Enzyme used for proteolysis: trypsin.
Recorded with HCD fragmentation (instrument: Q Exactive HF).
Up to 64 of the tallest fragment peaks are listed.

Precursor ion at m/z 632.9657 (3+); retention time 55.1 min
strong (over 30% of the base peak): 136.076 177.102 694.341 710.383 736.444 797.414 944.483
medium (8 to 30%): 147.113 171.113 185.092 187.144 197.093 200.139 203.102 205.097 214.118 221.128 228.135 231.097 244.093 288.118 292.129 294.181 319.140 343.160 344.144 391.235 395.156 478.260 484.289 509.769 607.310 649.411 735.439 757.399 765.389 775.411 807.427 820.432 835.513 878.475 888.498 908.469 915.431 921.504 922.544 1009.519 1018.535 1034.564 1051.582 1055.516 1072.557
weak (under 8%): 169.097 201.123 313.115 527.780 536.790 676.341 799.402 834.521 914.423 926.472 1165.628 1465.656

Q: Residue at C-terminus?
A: K, that is, lysine.

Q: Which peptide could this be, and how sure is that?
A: GFNLDDYQFSPEHTVK (prob. 99%)

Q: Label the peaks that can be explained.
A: 147.11 y1 | 484.29 y4 | 710.38 y6 | 797.41 y7 | 944.48 y8 | 1465.66 y12 | 205.10 b2 | 319.14 b3 | 926.47 y8-H2O | 1055.52 y9-NH3 | 177.10 a2 | 343.16 internal NLD | 344.14 internal LDD | 136.08 Y immonium

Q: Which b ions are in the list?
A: b2 and b3.

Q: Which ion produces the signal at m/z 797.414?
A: The ion y7 accounts for m/z 797.414: the last 7 residues (SPEHTVK), charge 1+.

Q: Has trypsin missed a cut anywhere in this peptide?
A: Missed cleavages: none.

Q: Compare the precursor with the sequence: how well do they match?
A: Error +3.3 ppm vs. calculated m/z 632.9636.